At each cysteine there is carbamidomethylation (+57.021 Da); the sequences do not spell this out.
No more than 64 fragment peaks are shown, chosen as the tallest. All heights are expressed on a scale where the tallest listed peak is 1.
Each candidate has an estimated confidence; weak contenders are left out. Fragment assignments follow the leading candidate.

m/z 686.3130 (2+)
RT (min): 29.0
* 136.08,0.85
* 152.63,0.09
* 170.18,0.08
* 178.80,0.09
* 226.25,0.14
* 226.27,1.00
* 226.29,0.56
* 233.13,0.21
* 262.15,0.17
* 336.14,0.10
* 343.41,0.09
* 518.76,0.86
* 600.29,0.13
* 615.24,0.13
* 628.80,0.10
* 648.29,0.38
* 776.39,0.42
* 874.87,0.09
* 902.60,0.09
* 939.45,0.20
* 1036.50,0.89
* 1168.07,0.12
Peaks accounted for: 262.15 (y_2), 648.29 (y_5), 776.39 (y_6), 939.45 (y_7), 1036.50 (y_8), 518.76 (y_8++), 600.29 (y_9++), 628.80 (y_10++), 136.08 (Imm-Y)
Proposed sequence: DGYPYKEQESR 99%
PTMs: none
Elemental formula: C59H86N16O22
Intensity explained: 59%
Cleavages seen: 7 of 10
Source protein: Methionine aminopeptidase (CHLRE_06g279750v5, A8J1Z0)
Position in protein: 108-118
Order not fixed by the main ion series: E7-E9, S10-R11

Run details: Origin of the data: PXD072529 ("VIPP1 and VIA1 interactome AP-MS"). Species in the dataset: Synechocystis sp. PCC 6803 and Chlamydomonas reinhardtii. Recorded for this sample: extract: co-immunoprecipitation eluate, in-gel trypsin digest. The digestion used trypsin. Fragmentation was carried out by HCD.